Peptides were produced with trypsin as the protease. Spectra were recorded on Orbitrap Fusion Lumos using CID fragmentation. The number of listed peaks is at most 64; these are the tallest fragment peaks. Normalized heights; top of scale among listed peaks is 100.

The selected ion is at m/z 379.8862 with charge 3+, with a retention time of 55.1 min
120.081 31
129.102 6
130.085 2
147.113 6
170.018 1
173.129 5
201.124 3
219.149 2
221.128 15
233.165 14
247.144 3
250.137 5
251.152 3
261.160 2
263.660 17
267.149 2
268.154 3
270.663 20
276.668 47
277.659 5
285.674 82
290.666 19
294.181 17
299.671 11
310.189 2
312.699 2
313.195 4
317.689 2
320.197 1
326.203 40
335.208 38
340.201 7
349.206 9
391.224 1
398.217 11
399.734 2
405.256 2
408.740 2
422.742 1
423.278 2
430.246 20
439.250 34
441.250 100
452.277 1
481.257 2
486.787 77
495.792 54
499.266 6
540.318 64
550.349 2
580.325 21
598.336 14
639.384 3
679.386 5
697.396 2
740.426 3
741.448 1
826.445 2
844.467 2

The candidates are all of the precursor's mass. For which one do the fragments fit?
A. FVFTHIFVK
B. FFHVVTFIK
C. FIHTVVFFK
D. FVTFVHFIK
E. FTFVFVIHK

(C)
Matching the b and y ions to the spectrum gives 3 for A, 2 for B, 20 for C, 3 for D and 2 for E.

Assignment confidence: secure, 99%
Peak labels:
120.08,imm. F
129.10,y1-H2O
130.09,y1-NH3
147.11,y1
173.13,internal TV-CO
201.12,internal TV
219.15,internal VF-CO
221.13,y3^2
233.17,a2
247.14,internal VF
250.14,b4^2
251.15,internal IH
261.16,b2
270.66,y4^2
290.67,b5-H2O^2
294.18,y2
299.67,b5^2
320.20,y5^2
340.20,b6-H2O^2
349.21,b6^2
398.22,b3
422.74,b7^2
430.25,y7-H2O^2
439.25,y7^2
441.25,y3
481.26,b4-H2O
486.79,y8-H2O^2
495.79,y8^2
499.27,b4
540.32,y4
580.33,b5-H2O
598.34,b5
639.38,y5
679.39,b6-H2O
697.40,b6
844.47,b7